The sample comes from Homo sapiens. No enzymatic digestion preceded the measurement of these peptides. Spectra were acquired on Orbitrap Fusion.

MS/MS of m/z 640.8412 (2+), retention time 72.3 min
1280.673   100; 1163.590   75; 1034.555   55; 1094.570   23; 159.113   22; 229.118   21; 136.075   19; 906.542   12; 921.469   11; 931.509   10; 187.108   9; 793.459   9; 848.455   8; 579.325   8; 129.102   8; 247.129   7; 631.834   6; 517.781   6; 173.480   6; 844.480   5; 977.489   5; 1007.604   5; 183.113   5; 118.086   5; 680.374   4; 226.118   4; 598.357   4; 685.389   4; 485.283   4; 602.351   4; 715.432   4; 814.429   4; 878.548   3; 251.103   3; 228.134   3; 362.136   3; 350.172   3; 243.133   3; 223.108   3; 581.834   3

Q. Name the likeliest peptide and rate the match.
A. SVYSELNKIEV
Reliability: high

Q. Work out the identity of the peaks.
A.
y_1 118.086
imm(Y) 136.075
a_2 159.113
b_2 187.108
internal YS-CO 223.108
internal LN 228.134
y_2-H2O 229.118
internal EL 243.133
y_2 247.129
internal YS 251.103
b_3 350.172
b_9^2+ 517.781
y_5 602.351
p-H2O^2+ 631.834
y_6 715.432
y_7 844.480
b_8 921.469
y_8 931.509
b_9 1034.555
y_9 1094.570
b_10 1163.590
p 1280.673

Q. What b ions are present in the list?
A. b2, b3, b8, b9 and b10.